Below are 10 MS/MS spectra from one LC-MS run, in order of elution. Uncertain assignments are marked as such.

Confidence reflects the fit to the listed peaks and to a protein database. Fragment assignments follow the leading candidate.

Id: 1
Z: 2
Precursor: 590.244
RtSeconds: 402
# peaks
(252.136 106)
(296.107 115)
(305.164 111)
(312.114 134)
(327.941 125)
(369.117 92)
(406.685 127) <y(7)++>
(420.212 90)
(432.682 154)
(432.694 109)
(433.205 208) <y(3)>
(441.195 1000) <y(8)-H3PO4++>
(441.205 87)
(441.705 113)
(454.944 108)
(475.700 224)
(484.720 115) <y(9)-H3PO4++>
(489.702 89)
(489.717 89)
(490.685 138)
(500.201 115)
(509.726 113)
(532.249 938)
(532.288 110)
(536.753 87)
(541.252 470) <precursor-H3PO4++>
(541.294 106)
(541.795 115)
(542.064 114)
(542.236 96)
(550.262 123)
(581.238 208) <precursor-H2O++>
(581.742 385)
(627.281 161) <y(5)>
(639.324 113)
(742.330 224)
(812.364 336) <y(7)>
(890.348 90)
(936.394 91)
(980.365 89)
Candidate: LSS[Phospho]ANGHEER
Conf.: secure, 98%
Runners-up: none

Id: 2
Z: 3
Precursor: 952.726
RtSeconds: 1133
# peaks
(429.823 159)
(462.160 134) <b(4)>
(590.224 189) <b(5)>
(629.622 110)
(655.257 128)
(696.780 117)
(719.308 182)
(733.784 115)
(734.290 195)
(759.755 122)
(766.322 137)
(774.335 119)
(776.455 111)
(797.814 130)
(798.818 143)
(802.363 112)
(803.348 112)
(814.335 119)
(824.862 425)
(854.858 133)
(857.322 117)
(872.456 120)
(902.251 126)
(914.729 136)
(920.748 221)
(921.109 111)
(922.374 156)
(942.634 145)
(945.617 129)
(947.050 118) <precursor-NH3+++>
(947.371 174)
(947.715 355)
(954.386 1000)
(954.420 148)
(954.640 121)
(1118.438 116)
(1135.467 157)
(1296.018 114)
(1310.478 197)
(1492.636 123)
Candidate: ENM[Oxidation]AQESSIQEQGVTSNTS[Phospho]DSESSSK
Conf.: outside chance, 15%
Runners-up: ENM[Oxidation]AQESSIQEQGVTSNTSDS[Phospho]ESSSK (outside chance, 10%); ENM[Oxidation]AQESSIQEQGVTSNTSDSES[Phospho]SSK (outside chance, 10%); ENM[Oxidation]AQESSIQEQGVTSNTSDSESS[Phospho]SK (outside chance, 10%)

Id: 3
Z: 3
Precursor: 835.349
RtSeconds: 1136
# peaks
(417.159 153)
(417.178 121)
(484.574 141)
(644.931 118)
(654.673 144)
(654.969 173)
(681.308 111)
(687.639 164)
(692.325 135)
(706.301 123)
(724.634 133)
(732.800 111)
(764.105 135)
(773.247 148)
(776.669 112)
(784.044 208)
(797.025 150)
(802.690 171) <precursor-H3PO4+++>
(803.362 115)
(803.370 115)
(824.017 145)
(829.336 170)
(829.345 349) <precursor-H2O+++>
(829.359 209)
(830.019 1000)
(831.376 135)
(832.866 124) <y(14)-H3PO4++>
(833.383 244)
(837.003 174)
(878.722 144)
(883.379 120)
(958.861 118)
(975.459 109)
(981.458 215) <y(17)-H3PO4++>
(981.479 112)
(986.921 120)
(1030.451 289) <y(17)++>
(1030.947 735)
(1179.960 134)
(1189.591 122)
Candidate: EGEEPTVYSDEEEPKDES[Phospho]ARK
Conf.: uncertain, 45%
Runners-up: EGEEPTVYS[Phospho]DEEEPKDESARK (outside chance, 10%)

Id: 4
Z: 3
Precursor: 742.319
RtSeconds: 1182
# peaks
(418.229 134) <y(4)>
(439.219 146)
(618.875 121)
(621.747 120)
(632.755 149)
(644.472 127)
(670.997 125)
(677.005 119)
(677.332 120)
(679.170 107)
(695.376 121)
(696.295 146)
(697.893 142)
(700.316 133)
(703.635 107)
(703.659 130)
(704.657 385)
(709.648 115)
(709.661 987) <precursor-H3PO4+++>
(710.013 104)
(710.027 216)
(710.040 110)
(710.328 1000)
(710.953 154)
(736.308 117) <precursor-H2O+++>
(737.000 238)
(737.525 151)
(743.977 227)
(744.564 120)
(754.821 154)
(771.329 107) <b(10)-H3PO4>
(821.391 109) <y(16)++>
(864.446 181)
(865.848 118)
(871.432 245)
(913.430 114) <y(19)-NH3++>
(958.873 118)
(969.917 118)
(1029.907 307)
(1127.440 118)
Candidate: S[Phospho]GTGSGGSTPHIS[Phospho]GPGPGRPSSK
Conf.: outside chance, 15%
Runners-up: SGTGS[Phospho]GGSTPHIS[Phospho]GPGPGRPSSK (outside chance, 10%); S[Phospho]GTGSGGST[Phospho]PHISGPGPGRPSSK (outside chance, 5%)

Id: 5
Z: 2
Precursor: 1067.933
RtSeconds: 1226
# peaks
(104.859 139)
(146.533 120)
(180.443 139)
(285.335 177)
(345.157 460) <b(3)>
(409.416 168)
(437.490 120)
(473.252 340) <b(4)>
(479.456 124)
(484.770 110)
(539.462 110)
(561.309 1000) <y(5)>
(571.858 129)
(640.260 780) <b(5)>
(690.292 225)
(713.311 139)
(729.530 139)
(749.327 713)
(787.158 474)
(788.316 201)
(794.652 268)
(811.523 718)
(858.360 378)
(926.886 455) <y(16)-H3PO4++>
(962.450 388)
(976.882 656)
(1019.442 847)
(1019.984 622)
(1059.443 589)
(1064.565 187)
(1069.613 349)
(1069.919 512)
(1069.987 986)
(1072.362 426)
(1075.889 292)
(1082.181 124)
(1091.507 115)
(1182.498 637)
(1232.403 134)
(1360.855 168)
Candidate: IAC[Carbamidomethyl]KS[Phospho]PPPESMDT[Phospho]PTSTR
Conf.: uncertain, 60%
Runners-up: IAC[Carbamidomethyl]KS[Phospho]PPPES[Phospho]MDTPTSTR (outside chance, 30%)

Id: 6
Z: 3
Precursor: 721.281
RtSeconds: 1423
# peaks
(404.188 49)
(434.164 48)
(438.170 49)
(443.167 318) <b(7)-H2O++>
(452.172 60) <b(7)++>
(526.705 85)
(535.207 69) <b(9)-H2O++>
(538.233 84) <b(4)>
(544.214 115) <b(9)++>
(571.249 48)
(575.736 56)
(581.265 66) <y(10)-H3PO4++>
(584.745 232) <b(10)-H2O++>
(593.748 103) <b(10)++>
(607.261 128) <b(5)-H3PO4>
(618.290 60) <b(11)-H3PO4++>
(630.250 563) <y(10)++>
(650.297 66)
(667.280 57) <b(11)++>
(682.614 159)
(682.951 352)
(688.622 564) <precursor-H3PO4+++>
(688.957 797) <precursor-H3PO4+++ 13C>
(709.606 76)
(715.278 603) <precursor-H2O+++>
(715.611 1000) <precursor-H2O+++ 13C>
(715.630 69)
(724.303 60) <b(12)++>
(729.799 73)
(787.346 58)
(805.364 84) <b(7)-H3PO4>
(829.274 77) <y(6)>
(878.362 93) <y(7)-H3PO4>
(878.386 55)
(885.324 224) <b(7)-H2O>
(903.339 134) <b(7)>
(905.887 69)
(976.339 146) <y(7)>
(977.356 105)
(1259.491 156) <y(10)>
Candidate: ERDHS[Phospho]PTPSVFNS[Phospho]DEER
Conf.: probable, 90%
Runners-up: none

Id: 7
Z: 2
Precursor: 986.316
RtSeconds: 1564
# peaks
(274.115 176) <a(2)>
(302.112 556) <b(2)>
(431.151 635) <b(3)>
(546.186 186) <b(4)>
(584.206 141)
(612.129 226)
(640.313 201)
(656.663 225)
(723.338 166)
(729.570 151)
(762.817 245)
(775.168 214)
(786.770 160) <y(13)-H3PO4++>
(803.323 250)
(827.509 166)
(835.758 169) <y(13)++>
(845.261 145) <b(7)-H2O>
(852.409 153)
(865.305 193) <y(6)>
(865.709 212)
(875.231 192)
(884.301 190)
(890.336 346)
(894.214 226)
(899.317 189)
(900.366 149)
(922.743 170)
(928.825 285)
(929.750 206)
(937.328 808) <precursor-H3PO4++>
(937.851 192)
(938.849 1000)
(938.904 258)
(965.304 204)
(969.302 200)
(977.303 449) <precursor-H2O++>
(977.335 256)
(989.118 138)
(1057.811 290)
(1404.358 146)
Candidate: DWEDDSDEDM[Oxidation]S[Phospho]NFDR
Conf.: favoured, 75%
Runners-up: DWEDDS[Phospho]DEDM[Oxidation]SNFDR (outside chance, 15%)

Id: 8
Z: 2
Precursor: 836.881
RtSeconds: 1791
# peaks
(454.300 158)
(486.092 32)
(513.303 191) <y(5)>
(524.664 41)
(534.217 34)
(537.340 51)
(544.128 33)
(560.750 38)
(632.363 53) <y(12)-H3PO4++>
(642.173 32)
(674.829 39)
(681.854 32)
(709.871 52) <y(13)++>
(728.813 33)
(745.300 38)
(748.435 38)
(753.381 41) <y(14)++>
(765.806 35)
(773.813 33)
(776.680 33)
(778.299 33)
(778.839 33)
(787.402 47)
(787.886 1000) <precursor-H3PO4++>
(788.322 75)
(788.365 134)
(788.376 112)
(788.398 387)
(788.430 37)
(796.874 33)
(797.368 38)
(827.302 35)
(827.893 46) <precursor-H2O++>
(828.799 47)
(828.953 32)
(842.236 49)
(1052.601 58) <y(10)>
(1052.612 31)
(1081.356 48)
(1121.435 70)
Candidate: S[Phospho]SGKT[Phospho]PETLVPTAPK
Conf.: probable, 90%
Runners-up: none

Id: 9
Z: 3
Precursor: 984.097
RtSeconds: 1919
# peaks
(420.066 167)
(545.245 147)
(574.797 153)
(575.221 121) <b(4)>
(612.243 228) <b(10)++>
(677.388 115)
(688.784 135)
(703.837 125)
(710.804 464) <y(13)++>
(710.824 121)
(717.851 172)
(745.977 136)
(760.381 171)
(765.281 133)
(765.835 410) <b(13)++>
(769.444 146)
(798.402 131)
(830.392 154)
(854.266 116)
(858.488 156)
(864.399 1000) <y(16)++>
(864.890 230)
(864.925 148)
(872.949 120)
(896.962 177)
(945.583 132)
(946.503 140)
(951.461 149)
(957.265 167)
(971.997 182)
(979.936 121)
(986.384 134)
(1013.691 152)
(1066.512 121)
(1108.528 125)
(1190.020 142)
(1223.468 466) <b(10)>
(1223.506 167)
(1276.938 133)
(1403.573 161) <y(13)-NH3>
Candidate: EREC[Carbamidomethyl]SPSS[Phospho]PLPPLPEDEEGSEVTNSK
Conf.: outside chance, 25%
Runners-up: EREC[Carbamidomethyl]S[Phospho]PSSPLPPLPEDEEGSEVTNSK (outside chance, 25%); EREC[Carbamidomethyl]SPS[Phospho]SPLPPLPEDEEGSEVTNSK (outside chance, 5%)

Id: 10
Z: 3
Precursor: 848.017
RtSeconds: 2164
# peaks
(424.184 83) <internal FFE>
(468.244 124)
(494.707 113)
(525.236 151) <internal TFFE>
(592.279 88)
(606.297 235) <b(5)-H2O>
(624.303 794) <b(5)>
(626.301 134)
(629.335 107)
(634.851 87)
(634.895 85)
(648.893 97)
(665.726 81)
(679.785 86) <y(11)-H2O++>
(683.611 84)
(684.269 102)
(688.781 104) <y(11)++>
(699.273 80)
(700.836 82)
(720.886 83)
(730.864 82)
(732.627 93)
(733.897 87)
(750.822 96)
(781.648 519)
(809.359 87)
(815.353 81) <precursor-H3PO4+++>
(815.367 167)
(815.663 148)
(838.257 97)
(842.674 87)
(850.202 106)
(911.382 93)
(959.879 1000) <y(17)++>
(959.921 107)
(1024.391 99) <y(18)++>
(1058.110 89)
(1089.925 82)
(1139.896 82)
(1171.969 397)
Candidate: VTFFEPGSGDENGTS[Phospho]NKEDEFR
Conf.: uncertain, 45%
Runners-up: VTFFEPGSGDENGT[Phospho]SNKEDEFR (outside chance, 15%)

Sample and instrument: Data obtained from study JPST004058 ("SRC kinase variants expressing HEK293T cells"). Species of origin: Homo sapiens. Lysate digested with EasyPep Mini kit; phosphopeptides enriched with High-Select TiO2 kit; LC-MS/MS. Sample details: strain: HEK293T; material: cell lysate; extract: TiO2 phosphopeptide enrichment. The sample was digested using trypsin.